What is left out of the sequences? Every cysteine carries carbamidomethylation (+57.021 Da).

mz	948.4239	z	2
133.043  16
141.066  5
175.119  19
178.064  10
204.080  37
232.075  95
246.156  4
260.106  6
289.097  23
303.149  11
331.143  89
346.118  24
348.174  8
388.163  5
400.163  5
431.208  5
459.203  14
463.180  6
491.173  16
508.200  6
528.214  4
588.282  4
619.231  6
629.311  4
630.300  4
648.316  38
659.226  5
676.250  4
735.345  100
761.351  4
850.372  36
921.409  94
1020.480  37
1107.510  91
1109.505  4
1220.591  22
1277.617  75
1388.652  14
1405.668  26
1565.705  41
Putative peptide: CAVCQGLSVADSPSSMAR - 99%
PTMs: only the fixed ones | Formula: C74H126N24O28S3 | Monoisotopic mass: 1894.8336 Da | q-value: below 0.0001
Fragment assignments: 133.043 (a1), 175.119 (y1), 204.080 (a2), 232.075 (b2), 246.156 (y2), 260.106 (internal VC), 289.097 (internal CQ), 303.149 (a3), 331.143 (b3), 346.118 (internal CQG), 388.163 (internal VCQ), 459.203 (internal AVCQ), 463.180 (a4), 491.173 (b4), 619.231 (b5), 630.300 (y6-H2O), 648.316 (y6), 659.226 (b6-NH3), 676.250 (b6), 735.345 (y7), 850.372 (y8), 921.409 (y9), 1020.480 (y10), 1107.510 (y11), 1220.591 (y12), 1277.617 (y13), 1388.652 (y14-NH3), 1405.668 (y14), 1565.705 (y15)

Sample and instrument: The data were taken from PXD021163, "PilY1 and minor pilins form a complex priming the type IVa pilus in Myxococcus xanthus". The sample was taken from Myxococcus xanthus DK 1622. The sample: strain: DK1622 derivative. Protein cleavage by trypsin. What were the spectra measured on? Q Exactive.